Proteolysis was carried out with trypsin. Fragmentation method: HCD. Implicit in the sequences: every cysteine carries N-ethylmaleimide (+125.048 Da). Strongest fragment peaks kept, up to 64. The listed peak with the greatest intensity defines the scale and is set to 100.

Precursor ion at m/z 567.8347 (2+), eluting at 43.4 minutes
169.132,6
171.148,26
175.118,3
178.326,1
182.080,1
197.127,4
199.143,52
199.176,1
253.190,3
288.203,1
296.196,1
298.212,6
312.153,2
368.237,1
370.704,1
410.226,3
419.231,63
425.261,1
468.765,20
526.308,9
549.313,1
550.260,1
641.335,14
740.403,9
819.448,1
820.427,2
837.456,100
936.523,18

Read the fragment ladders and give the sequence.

Converting the precursor at m/z 567.8347 (2+) to neutral mass gives 1133.655 Da.

In the y series, reading runs from the C-terminus and begins at water plus a proton (19.018):
y1 175.118: +156.100 = R
y2 288.203: +113.085 = L/I
y3 425.261: +137.058 = H
y4 526.308: +101.047 = T
y5 641.335: +115.027 = D
y6 740.403: +99.068 = V
y7 837.456: +97.053 = P
y8 936.523: +99.067 = V
How far from the last y ion to MH+? 198.14 = a gap consistent with V + V

b ladder (N-terminus first), start = proton (1.007):
b2 199.143: +198.136 = a gap consistent with V + V
b3 298.212: +99.069 = V

These steps get as far as <gap 198.136>VPVDTHLR, leaving the gaps open. L = Leu or Ile.

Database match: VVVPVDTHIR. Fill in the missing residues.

The gap of 198.136 is VV, calculated 198.137.
Its calculated mass is 1133.656 Da, and the precursor gives 1133.655.

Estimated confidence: near certain
Assignments: 837.456 is y7, 419.231 is y7++, 199.143 is b2, 171.148 is a2, 468.765 is y8++, 936.523 is y8, 641.335 is y5, 526.308 is y4, 740.403 is y6, 169.132 is int(VP-CO), 298.212 is b3, 197.127 is int(VP), 410.226 is y7-H2O++, 175.118 is y1, 820.427 is y7-NH3, 312.153 is int(PVD), 288.203 is y2, 425.261 is y3, 550.260 is int(PVDTH), 819.448 is y7-H2O, 370.704 is y6++, 296.196 is int(VVP)